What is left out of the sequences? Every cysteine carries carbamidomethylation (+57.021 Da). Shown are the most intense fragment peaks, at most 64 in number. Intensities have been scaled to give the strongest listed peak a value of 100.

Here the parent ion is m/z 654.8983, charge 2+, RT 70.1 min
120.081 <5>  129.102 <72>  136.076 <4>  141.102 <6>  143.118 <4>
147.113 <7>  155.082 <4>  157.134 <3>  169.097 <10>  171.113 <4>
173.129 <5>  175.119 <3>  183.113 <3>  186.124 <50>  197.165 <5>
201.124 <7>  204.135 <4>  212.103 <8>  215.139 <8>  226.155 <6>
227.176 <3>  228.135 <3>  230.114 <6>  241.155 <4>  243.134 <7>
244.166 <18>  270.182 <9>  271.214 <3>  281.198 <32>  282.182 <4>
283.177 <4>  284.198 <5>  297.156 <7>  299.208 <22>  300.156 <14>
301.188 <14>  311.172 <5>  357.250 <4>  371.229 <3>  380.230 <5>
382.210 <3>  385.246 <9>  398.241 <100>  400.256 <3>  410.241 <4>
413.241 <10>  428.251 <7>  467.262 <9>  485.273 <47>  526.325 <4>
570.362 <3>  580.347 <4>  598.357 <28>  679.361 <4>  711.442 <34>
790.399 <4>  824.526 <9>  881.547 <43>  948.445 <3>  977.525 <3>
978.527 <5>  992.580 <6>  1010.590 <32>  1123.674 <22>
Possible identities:
* GKLEGIIISPGPK (very high)
Mods: none | Formula: C60H105N15O17 | Theoretical neutral mass: 1307.7813 Da | Error: +0.6 ppm | Explained intensity: 86% | Backbone bonds with an ion: 11 of 12 | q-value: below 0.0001 | Neutral mass: 1307.782 Da | Order not shown by the fragments: G1-K2
Annotation:
120.081 <5> [none]  129.102 <72> [y1-H2O]  136.076 <4> [none]  141.102 <6> [none]  143.118 <4> [GI-CO internal]
147.113 <7> [y1]  155.082 <4> [PG internal]  157.134 <3> [none]  169.097 <10> [b2-NH3]  171.113 <4> [GI internal]
173.129 <5> [IS-CO internal]  175.119 <3> [none]  183.113 <3> [IS-H2O internal]  186.124 <50> [b2]  197.165 <5> [none]
201.124 <7> [IS internal]  204.135 <4> [none]  212.103 <8> [none]  215.139 <8> [LE-CO internal]  226.155 <6> [y2-H2O]
227.176 <3> [II internal]  228.135 <3> [none]  230.114 <6> [none]  241.155 <4> [none]  243.134 <7> [LE internal]
244.166 <18> [y2]  270.182 <9> [none]  271.214 <3> [a3]  281.198 <32> [b3-H2O]  282.182 <4> [b3-NH3]
283.177 <4> [y3-H2O]  284.198 <5> [GII internal]  297.156 <7> [none]  299.208 <22> [b3]  300.156 <14> [LEG internal]
301.188 <14> [y3]  311.172 <5> [none]  357.250 <4> [none]  371.229 <3> [KLE internal]  380.230 <5> [y4-H2O]
382.210 <3> [none]  385.246 <9> [none]  398.241 <100> [y4]  400.256 <3> [a4]  410.241 <4> [b4-H2O]
413.241 <10> [LEGI internal]  428.251 <7> [b4]  467.262 <9> [b5-H2O]  485.273 <47> [b5]  526.325 <4> [none]
570.362 <3> [a6]  580.347 <4> [b6-H2O]  598.357 <28> [b6]  679.361 <4> [none]  711.442 <34> [b7]
790.399 <4> [none]  824.526 <9> [b8]  881.547 <43> [y9]  948.445 <3> [none]  977.525 <3> [none]
978.527 <5> [none]  992.580 <6> [y10-H2O]  1010.590 <32> [y10]  1123.674 <22> [y11]

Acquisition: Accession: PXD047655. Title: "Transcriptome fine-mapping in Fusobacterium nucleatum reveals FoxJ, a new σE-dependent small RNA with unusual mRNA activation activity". Source organism: Fusobacterium nucleatum subsp. nucleatum ATCC 23726. Proteins were cut into peptides with trypsin. Spectra were acquired by HCD fragmentation; the instrument was Orbitrap Fusion.